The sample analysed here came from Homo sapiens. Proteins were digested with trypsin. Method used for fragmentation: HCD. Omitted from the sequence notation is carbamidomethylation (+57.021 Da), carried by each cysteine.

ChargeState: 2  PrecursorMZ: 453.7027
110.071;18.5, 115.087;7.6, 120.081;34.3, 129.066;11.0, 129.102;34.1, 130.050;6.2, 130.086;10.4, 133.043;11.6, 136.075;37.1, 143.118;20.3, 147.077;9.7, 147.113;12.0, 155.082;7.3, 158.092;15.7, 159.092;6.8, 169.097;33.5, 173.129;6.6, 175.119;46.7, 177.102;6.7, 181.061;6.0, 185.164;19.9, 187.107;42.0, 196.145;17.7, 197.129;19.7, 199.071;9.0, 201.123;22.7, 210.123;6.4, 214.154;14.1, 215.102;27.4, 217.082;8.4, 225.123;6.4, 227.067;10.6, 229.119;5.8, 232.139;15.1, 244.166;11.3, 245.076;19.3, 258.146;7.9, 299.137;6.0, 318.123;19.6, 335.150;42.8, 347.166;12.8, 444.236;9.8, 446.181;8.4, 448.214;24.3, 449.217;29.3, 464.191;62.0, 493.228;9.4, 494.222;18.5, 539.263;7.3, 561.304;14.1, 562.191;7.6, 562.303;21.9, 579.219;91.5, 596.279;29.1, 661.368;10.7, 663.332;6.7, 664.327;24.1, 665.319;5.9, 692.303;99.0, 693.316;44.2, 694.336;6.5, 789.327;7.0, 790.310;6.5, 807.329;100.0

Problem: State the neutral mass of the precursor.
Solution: Neutral mass: 905.391 Da; formula: (m/z − 1.00728) × 2.

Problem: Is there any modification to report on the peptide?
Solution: None to report.

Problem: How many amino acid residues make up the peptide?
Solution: Residues: 7.

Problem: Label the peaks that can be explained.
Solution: y1 (175.12), y2 (335.15), y3 (464.19), y4 (579.22), y5 (692.30), y6 (807.33), b2 (215.10), y1-NH3 (158.09), y2-NH3 (318.12), y3-H2O (446.18), y4-NH3 (562.19), y6-NH3 (790.31), a2 (187.11), internal DI-CO (201.12), internal DE-CO (217.08), internal DE-H2O (227.07), internal DI (229.12), internal DE (245.08), immonium C(cam) (133.04)

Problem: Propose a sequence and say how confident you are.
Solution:
#1 VDIDECR	99%

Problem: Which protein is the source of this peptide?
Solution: EGF-containing fibulin-like extracellular matrix protein 2 (EFEMP2, O95967), residues 163 to 169; it is shared, with other genes numbering 3.

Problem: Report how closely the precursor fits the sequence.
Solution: With a calculated m/z of 453.7029, the error comes to -0.5 ppm.

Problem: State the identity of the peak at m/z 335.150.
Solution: Ion y2 is the peak at m/z 335.150: the last 2 residues (CR), charge 1+.

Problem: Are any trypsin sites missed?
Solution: None were missed.